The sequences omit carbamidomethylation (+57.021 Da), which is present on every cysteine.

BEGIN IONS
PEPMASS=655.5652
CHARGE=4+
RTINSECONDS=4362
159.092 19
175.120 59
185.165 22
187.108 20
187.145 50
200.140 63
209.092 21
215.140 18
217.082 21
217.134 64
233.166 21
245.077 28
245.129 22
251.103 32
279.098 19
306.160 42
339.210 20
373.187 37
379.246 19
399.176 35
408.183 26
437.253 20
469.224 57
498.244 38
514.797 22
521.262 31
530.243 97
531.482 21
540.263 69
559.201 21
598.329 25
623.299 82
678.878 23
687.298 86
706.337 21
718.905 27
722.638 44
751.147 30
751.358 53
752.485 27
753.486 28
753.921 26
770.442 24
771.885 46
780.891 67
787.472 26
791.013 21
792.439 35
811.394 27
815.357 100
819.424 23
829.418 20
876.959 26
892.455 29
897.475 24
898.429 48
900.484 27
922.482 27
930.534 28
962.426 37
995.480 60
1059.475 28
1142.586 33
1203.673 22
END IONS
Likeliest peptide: IKHLFIDEAQDYSPFQM[+15.9949]AYMR (very strong)
Formula: C119H175N29O34S2
Precursor mass error: +0.7 ppm
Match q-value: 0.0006
Residues the ladder does not order: I1-H3, L4-I6, D7-Q10, D11-S13
Identified fragments: 175.12 (y1), 306.16 (y2), 469.22 (y3), 540.26 (y4), 687.30 (y5), 815.36 (y6), 408.18 (y6^2), 962.43 (y7), 1059.48 (y8), 530.24 (y8^2), 379.25 (b3), 752.49 (b6), 598.33 (b10^2), 780.89 (b13^2), 829.42 (b14^2), 623.30 (y5-64), 751.36 (y6-64), 898.43 (y7-64), 995.48 (y8-64), 498.24 (y8-64^2), 771.89 (b13-18^2), 373.19 (internal-PFQ)

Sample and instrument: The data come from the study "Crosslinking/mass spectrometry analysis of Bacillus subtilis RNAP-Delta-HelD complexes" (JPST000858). Conditions of this sample: organism: Bacillus subtilis; material: purified RNA polymerase complex; genotype: RNAP from helD and rpoE (delta) deletion strain; treatment: delta and HelD added; extract: unfractionated digest (10%). Protease for the digest: trypsin. Which instrument? Orbitrap Fusion Lumos.